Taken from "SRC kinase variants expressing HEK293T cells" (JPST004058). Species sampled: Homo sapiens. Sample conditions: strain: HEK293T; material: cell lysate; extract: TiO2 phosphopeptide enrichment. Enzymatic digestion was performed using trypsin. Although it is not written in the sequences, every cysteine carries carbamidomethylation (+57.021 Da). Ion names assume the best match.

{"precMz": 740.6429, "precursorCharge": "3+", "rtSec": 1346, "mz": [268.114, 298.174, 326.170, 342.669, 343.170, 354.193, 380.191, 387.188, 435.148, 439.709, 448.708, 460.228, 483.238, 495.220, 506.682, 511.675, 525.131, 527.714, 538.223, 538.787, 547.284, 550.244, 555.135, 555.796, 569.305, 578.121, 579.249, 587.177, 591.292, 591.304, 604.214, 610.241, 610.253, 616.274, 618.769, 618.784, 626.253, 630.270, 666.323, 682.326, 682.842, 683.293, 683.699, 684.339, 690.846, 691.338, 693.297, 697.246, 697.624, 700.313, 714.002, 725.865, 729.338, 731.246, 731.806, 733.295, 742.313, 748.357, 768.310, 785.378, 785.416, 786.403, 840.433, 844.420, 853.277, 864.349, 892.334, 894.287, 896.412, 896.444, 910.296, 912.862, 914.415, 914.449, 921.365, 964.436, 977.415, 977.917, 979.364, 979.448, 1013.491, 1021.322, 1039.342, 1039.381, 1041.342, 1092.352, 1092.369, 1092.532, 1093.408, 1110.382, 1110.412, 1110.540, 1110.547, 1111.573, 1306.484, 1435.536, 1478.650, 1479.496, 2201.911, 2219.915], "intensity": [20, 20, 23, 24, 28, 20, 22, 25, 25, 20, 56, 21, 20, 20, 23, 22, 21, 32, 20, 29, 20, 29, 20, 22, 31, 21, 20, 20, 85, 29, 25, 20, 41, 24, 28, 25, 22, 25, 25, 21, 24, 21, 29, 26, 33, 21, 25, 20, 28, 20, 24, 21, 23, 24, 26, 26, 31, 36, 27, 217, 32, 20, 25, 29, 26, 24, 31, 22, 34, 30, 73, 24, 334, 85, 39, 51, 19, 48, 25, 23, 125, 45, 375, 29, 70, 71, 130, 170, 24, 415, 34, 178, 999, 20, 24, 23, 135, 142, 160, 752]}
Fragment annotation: {"y5": 569.31, "y6 +D": 684.34, "y6++": 342.67, "y7 +T": 785.38, "y8 +E": 914.42, "y9 +V": 1013.49, "y10 +P": 1110.54, "y11++ +A": 591.29, "y17++": 977.42, "y18+++ +H": 697.62, "b3 +EHL": 380.19, "b4 +D": 495.22, "b5 +D": 610.25, "b6 +Y(+79.97)": 853.28, "b7 +G": 910.30, "b8 +E": 1039.34, "b9 +A": 1110.38, "b10++ +P": 604.21, "b11 +V": 1306.48, "b12 +E": 1435.54, "y6-H2O": 666.32, "y8-H2O": 896.41, "y8-H2O++": 448.71, "y10-H2O": 1092.53, "b8-H2O": 1021.32, "b9-H2O": 1092.37, "p": 2219.92, "PVE internal": 326.17, "LDDY(+79.97) internal": 587.18}
Leading candidate: EHLDDY(+79.97)GEAPVETDGEHVK (prob. 99%)
Chemical formula: C91H135N24O39P
Precursor error: +0.6 ppm
Backbone bonds with an ion: 14 of 18
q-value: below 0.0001
Neutral mass: 2218.907 Da
Order not shown by the fragments: G15-K19